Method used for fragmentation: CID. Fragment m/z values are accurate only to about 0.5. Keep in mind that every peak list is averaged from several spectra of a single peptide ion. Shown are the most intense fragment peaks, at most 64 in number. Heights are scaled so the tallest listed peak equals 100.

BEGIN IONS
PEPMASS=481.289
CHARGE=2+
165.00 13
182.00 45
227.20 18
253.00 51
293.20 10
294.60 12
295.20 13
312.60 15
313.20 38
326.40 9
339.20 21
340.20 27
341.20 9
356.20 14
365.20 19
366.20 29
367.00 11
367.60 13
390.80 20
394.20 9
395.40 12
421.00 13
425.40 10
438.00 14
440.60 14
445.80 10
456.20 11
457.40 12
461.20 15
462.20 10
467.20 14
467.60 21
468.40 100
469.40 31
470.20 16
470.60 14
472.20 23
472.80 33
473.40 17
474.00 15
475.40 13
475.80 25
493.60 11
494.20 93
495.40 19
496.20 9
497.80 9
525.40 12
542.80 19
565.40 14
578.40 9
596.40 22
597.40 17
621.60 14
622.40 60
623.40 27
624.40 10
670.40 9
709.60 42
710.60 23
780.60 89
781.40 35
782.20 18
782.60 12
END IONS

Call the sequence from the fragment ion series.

Precursor m/z 481.289 at 2+ works out to 960.563 Da neutral mass.

y ladder from the C-terminus, baseline water + proton = 19.018:
y1 182.00: +162.98 = Y
y2 253.00: +71.00 = A
y3 366.20: +113.20 = L/I
y? 494.20: +128.00 = maybe K/Q, or A + G; order not shown
y? 565.40: +71.20 = A
y? 622.40: +57.00 = G
How far from the last y ion to MH+? 339.17 = a stretch that the mass alone does not identify

b series, N-terminal end first, starting from the mass of a proton (1.007):
b2 227.20: +226.19 = maybe E + P, or L/I + L/I; order not shown
b3 340.20: +113.00 = L/I
b? 468.40: +128.20 = maybe K/Q, or A + G; order not shown
b? 525.40: +57.00 = G
b? 596.40: +71.00 = A
b? 709.60: +113.20 = L/I
b? 780.60: +71.00 = A
MH+ minus water minus the last b ion: 162.96 = Y

Combined: [226.19]LGAGALAY. These steps give only the mass of each gap. L stands for leucine or isoleucine, which have the same mass.

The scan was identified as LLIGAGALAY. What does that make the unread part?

Gap 226.19 -> LL (226.168)
The whole peptide comes to 960.564 Da, against 960.563 measured.

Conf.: high
Annotated peaks:
y1+ 182.00
y2+ 253.00
y3+ 366.20
y5+ 494.20
y6+ 565.40
y7+ 622.40
b2+ 227.20
b3+ 340.20
b5+ 468.40
b6+ 525.40
b7+ 596.40
b8+ 709.60
b9+ 780.60
b7-H2O+ 578.40
precursor-H2O++ 472.20
b5+ 13C 469.40
y5+ 13C 495.40
y7+ 13C 623.40
b8+ 13C 710.60
b9+ 13C 781.40